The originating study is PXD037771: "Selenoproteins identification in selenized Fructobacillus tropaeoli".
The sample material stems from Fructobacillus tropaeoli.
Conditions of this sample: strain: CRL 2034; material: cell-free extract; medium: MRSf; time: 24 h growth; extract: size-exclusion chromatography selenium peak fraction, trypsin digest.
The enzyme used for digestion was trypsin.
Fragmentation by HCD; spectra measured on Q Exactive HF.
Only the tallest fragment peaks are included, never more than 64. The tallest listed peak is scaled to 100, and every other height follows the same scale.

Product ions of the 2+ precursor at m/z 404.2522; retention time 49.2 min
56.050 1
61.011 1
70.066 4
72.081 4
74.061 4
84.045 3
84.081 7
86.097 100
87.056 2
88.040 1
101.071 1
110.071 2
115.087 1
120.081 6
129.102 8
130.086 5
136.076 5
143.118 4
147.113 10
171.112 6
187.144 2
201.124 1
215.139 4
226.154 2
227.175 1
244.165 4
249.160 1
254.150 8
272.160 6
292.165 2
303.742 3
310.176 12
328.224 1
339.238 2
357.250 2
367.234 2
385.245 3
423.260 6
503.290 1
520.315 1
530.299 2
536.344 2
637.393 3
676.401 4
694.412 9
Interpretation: LGTLLYK (99%)
Modifications: none
Error: -0.4 ppm
Backbone bonds with an ion: 6 of 6
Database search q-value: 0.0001
Measured neutral mass: 806.490 Da
Residues whose order the peaks leave open: none
Fragment matches: 147.11 = y1, 310.18 = y2, 423.26 = y3, 536.34 = y4, 637.39 = y5, 694.41 = y6, 171.11 = b2, 272.16 = b3, 385.25 = b4, 129.10 = y1-H2O, 130.09 = y1-NH3, 292.17 = y2-H2O, 676.40 = y6-H2O, 254.15 = b3-H2O, 367.23 = b4-H2O, 143.12 = a2, 244.17 = a3, 357.25 = a4, 187.14 = int. TL-CO, 215.14 = int. TL, 227.18 = int. LL, 328.22 = int. TLL, 74.06 = imm. T, 84.08 = imm. K-NH3, 86.10 = imm. L/I, 136.08 = imm. Y